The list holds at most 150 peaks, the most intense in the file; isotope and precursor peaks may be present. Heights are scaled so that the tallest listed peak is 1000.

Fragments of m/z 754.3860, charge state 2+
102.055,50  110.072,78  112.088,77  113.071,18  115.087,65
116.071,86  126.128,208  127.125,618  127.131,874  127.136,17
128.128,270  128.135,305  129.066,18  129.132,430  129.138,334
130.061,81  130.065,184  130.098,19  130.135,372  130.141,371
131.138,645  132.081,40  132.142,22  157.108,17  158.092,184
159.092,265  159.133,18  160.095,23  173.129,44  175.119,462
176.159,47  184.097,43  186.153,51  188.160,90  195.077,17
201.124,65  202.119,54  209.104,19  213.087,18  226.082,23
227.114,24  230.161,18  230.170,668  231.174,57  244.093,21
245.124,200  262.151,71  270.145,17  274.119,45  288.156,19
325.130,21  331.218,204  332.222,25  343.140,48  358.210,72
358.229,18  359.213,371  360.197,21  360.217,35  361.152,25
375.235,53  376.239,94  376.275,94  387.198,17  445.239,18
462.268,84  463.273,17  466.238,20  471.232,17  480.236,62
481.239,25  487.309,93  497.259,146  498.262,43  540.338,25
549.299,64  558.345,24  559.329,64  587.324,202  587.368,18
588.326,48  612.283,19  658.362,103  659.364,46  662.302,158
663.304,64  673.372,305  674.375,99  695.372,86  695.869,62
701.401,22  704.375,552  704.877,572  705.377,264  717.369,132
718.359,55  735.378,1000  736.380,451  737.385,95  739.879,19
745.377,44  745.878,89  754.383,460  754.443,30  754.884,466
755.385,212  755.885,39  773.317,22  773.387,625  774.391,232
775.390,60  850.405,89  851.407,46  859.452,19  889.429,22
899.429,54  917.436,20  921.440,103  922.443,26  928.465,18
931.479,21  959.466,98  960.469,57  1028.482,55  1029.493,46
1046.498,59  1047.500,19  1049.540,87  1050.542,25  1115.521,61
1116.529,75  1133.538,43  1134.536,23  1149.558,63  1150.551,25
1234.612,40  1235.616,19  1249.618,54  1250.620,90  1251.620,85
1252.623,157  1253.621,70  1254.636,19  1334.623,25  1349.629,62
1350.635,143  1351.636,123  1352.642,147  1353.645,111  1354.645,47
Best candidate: (tmt)-EK(succ)ADWSSLSR
Confidence: strong
Modified residues: a TMT 6/10/11-plex tag on the N-terminus and succinylation on K2 | Chemical formula: C62[13C]4H103N16[15N]O23 | Calculated mass: 1506.7517 Da | Error: +3.8 ppm | Matched intensity: 70% | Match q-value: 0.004 | Protein: Cytochrome c oxidase subunit 4 isoform 1, mitochondrial (Cox4i1, P19783) | Residues: 66-75 | Taxon: Mus musculus | Stretches of unproven order: none
Peak labels: 175.12 (y(1)); 262.15 (y(2)); 375.24 (y(3)); 462.27 (y(4)); 549.30 (y(5)); 735.38 (y(6)); 850.41 (y(7)); 921.44 (y(8)); 1149.56 (y(9)); 359.21 (b(1)); 587.32 (b(2)); 658.36 (b(3)); 773.39 (b(4)); 959.47 (b(5)); 480.24 (b(5)++); 1046.50 (b(6)); 1133.54 (b(7)); 157.11 (y(1)-H2O); 158.09 (y(1)-NH3); 245.12 (y(2)-NH3); 358.21 (y(3)-NH3); 445.24 (y(4)-NH3); 717.37 (y(6)-H2O); 718.36 (y(6)-NH3); 471.23 (b(5)-H2O++); 1028.48 (b(6)-H2O); 1115.52 (b(7)-H2O); 331.22 (a(1)); 559.33 (a(2)); 931.48 (a(5)); 745.38 (precursor-H2O++); 754.38 (precursor++); 173.13 (internal-SL-CO); 201.12 (internal-SL); 270.15 (internal-SSL-H2O); 274.12 (internal-WS); 288.16 (internal-SSL); 343.14 (internal-WSS-H2O); 361.15 (internal-WSS); 102.06 (imm(E)); 112.09 (imm(R-NH3)); 159.09 (imm(W)); 230.17 (intact tag); 126.13 (tag reporter); 127.13 (tag reporter); 127.13 (tag reporter); 127.14 (tag reporter); 128.13 (tag reporter); 128.14 (tag reporter); 129.13 (tag reporter); 129.14 (tag reporter); 130.14 (tag reporter); 130.14 (tag reporter); 131.14 (tag reporter); 132.14 (tag reporter isotope); 160.10 (imm(W) isotope); 231.17 (intact tag isotope); 332.22 (a(1) isotope); 360.22 (b(1) isotope); 463.27 (y(4) isotope); 588.33 (b(2) isotope); 659.36 (b(3) isotope); 736.38 (y(6) isotope); 737.39 (y(6) 2nd isotope); 754.88 (precursor++ isotope); 755.39 (precursor++ 2nd isotope); 755.89 (precursor++ 3rd isotope); 774.39 (b(4) isotope); 775.39 (b(4) 2nd isotope); 851.41 (y(7) isotope); 922.44 (y(8) isotope); 960.47 (b(5) isotope); 1029.49 (b(6)-H2O isotope); 1047.50 (b(6) isotope); 1116.53 (b(7)-H2O isotope); 1134.54 (b(7) isotope)

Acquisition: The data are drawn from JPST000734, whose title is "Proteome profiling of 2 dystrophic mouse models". The sample was prepared from Mus musculus. Experimental condition: strain: C57BL/6 background; material: tibialis anterior muscle; health: mixed: healthy and Duchenne muscular dystrophy models; time: 80 weeks of age; multiplexed genotypes: wild type, mdx, mdx52 (3 mice each); fraction: IEF fraction 19. Protease: trypsin. Fragmentation was carried out by HCD, with Q Exactive as the instrument.